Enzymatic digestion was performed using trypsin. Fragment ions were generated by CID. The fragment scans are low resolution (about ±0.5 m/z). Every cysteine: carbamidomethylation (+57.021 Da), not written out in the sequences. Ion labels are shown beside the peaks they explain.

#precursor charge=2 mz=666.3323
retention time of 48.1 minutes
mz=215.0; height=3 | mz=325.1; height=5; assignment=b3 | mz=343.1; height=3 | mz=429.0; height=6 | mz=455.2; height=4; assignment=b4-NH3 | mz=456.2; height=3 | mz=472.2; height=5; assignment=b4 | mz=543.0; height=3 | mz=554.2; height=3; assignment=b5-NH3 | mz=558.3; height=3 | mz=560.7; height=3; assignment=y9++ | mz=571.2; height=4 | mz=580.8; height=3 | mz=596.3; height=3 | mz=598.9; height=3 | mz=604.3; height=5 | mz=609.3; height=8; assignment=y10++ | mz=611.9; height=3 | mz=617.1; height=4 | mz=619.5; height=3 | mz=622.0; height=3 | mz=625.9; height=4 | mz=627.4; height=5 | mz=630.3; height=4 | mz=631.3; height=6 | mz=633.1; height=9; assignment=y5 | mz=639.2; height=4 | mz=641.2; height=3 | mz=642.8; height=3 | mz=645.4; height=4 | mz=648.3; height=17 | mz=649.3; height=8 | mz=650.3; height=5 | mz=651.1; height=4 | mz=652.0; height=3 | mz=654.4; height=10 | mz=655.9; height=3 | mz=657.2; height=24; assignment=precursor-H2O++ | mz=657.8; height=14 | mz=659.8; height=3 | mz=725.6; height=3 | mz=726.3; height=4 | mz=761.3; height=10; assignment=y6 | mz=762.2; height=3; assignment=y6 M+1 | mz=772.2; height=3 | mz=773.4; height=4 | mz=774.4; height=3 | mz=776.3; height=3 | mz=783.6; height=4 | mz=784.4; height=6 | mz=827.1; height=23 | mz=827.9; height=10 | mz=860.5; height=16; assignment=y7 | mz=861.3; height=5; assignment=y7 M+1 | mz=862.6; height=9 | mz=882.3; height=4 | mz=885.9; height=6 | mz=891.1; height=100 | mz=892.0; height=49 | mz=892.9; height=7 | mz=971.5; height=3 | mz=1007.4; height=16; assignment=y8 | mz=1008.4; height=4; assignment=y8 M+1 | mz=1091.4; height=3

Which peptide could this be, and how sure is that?
NPLFVQDEVDR, 99%